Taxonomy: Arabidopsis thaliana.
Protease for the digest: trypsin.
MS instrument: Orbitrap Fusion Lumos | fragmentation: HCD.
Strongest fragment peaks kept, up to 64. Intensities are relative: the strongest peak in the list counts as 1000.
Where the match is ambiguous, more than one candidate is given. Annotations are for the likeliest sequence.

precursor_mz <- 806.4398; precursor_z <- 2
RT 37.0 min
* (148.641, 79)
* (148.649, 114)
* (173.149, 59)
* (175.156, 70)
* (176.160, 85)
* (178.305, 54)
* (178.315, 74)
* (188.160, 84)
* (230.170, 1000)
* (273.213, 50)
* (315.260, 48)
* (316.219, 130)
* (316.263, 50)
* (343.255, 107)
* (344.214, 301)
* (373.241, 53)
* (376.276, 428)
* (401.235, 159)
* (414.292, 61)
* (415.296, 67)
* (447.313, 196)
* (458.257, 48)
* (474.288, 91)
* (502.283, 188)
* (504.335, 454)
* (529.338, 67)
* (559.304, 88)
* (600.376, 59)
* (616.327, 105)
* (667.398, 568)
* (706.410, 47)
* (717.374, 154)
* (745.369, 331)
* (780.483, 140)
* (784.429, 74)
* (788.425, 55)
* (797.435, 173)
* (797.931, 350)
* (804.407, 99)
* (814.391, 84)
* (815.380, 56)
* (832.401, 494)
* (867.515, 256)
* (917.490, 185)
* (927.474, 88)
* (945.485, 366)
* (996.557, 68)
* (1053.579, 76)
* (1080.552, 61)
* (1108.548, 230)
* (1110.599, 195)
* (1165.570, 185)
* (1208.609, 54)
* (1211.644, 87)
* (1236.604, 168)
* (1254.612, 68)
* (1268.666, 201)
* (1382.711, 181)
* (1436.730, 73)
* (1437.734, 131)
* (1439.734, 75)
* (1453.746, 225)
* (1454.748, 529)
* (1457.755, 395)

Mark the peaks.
{"376.276": "y1 +K[TMT6plex]", "447.313": "y2 +A", "504.335": "y3 +G", "667.398": "y4 +Y", "780.483": "y5 +I", "867.515": "y6 +S", "996.557": "y7 +E", "1053.579": "y8 +G", "1110.599": "y9 +G", "1211.644": "y10 +T", "1268.666": "y11 +G", "344.214": "b1 +[TMT6plex]-N", "401.235": "b2 +G", "502.283": "b3 +T", "559.304": "b4 +G", "616.327": "b5 +G", "745.369": "b6 +E", "832.401": "b7 +S", "945.485": "b8 +I", "1108.548": "b9 +Y", "1165.570": "b10 +G", "1236.604": "b11 +A", "814.391": "b7-H2O", "815.380": "b7-NH3", "927.474": "b8-H2O", "316.219": "a1", "373.241": "a2", "474.288": "a3", "717.374": "a6", "804.407": "a7", "917.490": "a8", "1080.552": "a9", "1208.609": "a11", "797.435": "p-H2O++", "797.931": "p-NH3++", "230.170": "whole tag"}

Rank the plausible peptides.
#1 [TMT6plex]-NGTGGESIYGAK[TMT6plex], probability 99%

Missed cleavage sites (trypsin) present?
The peptide contains none.

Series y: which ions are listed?
y1, y2, y3, y4, y5, y6, y7, y8, y9, y10 and y11.

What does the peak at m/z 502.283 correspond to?
m/z 502.283 is identified as b3, representing the first 3 residues (NGT), charge 1+.

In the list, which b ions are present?
b1, b2, b3, b4, b5, b6, b7, b8, b9, b10 and b11.